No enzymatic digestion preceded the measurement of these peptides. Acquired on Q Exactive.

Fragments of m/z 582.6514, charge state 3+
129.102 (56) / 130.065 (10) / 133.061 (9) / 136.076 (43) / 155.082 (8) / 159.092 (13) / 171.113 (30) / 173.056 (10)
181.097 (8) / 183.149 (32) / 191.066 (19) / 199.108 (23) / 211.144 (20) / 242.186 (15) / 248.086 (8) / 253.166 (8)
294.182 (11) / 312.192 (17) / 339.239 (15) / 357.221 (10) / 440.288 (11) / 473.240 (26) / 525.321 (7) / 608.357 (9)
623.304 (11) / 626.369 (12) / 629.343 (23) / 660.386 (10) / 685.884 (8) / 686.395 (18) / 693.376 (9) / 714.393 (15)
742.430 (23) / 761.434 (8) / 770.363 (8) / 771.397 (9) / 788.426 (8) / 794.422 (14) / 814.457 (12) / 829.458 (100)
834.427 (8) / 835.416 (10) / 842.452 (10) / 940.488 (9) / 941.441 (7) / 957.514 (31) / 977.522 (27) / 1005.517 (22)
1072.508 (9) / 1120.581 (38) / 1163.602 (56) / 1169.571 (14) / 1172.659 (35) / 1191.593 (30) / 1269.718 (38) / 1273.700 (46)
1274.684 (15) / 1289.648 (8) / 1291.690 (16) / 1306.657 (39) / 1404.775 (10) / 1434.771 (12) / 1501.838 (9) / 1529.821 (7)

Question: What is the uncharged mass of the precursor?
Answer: Applying (m/z − 1.00728) × 3 yields 1744.932 Da.

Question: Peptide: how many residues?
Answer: A total of 14 residues.

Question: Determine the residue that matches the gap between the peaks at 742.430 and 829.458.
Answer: The step is 87.028; serine (S) has residue mass 87.032 and matches it.

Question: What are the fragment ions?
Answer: {"y4": 473.24, "y5": 629.34, "y6": 742.43, "y7": 829.46, "y8": 957.51, "y9": 1120.58, "y10": 1306.66, "y11": 1434.77, "b2": 199.11, "b3": 312.19, "b4": 440.29, "b5": 626.37, "b10": 1273.70, "b11++": 685.88, "y8-NH3": 940.49, "y10-NH3": 1289.65, "y12-H2O": 1529.82, "b2-H2O": 181.10, "b3-H2O": 294.18, "b5-H2O": 608.36, "a2": 171.11, "int(PL-CO)": 183.15, "int(PL)": 211.14, "int(LK)": 242.19, "int(PLK)": 339.24, "int(PLKW)": 525.32, "immonium Y": 136.08, "immonium W": 159.09}

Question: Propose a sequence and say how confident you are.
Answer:
1) TPLKWYQSIRPPYP 0.99

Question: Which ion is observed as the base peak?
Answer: The peak at m/z 829.458 is y7: the last 7 residues (SIRPPYP), charge 1+.